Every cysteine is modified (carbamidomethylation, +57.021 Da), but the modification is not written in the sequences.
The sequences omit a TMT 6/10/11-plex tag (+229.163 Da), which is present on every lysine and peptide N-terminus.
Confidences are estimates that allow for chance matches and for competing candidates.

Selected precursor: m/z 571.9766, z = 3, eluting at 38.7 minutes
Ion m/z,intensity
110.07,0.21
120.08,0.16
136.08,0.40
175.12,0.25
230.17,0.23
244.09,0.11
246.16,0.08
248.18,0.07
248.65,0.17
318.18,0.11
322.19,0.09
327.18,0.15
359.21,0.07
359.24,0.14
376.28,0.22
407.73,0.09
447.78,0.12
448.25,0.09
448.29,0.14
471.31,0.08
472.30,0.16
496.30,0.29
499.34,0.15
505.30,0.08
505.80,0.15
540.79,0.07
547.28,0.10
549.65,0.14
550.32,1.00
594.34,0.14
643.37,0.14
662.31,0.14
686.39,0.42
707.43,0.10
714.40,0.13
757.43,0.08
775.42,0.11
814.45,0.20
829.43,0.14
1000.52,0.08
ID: ELVDAGADAFHLAR, 99%
Modifications: only the fixed ones; Error: +1.8 ppm; Share of listed intensity explained: 46%; Backbone bonds with an ion: 12 of 13; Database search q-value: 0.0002; Protein match: Nif11 family protein (DQK91_00435, A0A6P1ZKV3)
Annotated peaks:
m/z 110.07: imm(H)
m/z 120.08: imm(F)
m/z 175.12: y1
m/z 230.17: cleaved tag
m/z 244.09: int DAG
m/z 246.16: y2
m/z 248.65: y4 2+
m/z 322.19: y5 2+
m/z 359.21: b1
m/z 359.24: y3
m/z 472.30: b2
m/z 496.30: y4
m/z 643.37: y5
m/z 686.39: b4
m/z 714.40: y6
m/z 757.43: b5
m/z 814.45: b6
m/z 829.43: y7
m/z 1000.52: b8

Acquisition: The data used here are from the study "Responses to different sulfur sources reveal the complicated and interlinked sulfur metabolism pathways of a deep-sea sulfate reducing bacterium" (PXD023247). The analysed material came from Oceanidesulfovibrio marinus. Sample details: run type: fraction series; strain: CS1; material: cells. Protease for the digest: trypsin. Instrument: Q Exactive Plus; fragmentation: HCD.